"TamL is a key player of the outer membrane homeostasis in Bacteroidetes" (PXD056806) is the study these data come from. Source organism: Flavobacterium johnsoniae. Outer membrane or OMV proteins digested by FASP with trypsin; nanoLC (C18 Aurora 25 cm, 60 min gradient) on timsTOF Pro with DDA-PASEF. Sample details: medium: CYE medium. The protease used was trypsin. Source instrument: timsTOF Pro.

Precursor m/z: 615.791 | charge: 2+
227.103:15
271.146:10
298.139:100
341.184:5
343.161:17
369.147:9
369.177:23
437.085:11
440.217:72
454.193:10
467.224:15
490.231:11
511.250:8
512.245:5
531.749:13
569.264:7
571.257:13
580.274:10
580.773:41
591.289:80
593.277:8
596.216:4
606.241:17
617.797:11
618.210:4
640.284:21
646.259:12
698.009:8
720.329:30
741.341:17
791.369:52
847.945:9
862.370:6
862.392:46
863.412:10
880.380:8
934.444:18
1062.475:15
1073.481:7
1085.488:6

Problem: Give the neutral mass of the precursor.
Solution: Taking the proton mass 1.00728 off the m/z and then multiplying by 2 gives 1229.567 Da.

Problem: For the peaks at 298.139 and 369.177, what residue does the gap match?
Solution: The peaks are 71.038 apart, matching alanine (A) with residue mass 71.037.

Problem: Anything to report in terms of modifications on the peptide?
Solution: The answer is no.

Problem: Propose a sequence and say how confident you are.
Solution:
1. APEAAAETSNGGR (0.99)

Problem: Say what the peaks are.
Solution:
298.139  b3
591.289  y6
440.217  b5
791.369  y8
862.392  y9
720.329  y7
369.177  b4
640.284  b7
741.341  b8
343.161  internal EAAA
1062.475  y11
227.103  internal PE
467.224  y10^2
571.257  y12-18^2
531.749  y11^2
490.231  y5
580.274  y12^2
511.250  b6
341.184  a4

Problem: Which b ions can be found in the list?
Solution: b3, b4, b5, b6, b7 and b8.